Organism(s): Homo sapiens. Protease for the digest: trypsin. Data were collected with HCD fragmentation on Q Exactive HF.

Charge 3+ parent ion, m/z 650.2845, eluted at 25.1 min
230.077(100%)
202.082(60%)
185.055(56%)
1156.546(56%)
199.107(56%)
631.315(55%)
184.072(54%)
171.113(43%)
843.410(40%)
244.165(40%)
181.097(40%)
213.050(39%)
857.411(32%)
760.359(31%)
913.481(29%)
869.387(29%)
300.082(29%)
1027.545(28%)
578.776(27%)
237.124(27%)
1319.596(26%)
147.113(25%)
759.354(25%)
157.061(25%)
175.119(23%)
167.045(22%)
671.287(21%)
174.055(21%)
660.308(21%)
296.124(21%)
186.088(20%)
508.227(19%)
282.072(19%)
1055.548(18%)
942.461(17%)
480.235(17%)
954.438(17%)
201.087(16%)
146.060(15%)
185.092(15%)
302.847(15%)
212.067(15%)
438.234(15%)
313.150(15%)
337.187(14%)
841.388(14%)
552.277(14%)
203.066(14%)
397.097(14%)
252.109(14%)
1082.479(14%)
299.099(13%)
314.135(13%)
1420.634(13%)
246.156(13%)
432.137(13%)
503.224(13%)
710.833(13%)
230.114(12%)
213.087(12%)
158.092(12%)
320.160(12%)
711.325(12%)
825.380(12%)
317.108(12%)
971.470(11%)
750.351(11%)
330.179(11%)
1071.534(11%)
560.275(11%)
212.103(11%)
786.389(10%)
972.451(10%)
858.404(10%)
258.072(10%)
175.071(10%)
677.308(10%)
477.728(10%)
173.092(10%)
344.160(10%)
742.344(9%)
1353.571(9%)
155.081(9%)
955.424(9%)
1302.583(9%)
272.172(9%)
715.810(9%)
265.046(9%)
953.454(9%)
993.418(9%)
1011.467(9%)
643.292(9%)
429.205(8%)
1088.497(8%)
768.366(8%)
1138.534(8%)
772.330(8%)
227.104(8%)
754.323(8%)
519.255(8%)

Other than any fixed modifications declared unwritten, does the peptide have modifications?
Yep: oxidation to kynurenine on W16.

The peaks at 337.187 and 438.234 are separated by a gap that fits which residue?
A residue mass of 101.048, that of threonine (T), matches the observed gap of 101.047.

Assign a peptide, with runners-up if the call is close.
NDSDPTYGQQGHPNTW(kyn)K (highly likely)

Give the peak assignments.
147.11 = y1 | 202.08 = a2 | 212.07 = b2-H2O | 213.05 = b2-NH3 | 230.08 = b2 | 296.12 = internal DPT-H2O | 299.10 = b3-H2O | 300.08 = b3-NH3 | 313.15 = internal PNT | 314.14 = internal DPT | 317.11 = b3 | 320.16 = y2-NH3 | 337.19 = y2 | 432.14 = b4 | 438.23 = y3 | 477.73 = y8-NH3²⁺ | 503.22 = internal PNTW(kyn) | 552.28 = y4 | 578.78 = y10²⁺ | 631.32 = y5-H2O | 660.31 = y11²⁺ | 710.83 = y12²⁺ | 750.35 = y13-H2O²⁺ | 759.35 = y13²⁺ | 786.39 = y6 | 843.41 = y7 | 953.45 = y8-H2O | 954.44 = y8-NH3 | 971.47 = y8 | 1138.53 = y10-H2O | 1156.55 = y10 | 1302.58 = y11-NH3

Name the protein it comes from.
Lipoma-preferred partner (LPP, Q93052), residues 311 to 327.

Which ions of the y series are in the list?
y1, y2, y3, y4, y6, y7, y8, y10, y11, y12 and y13.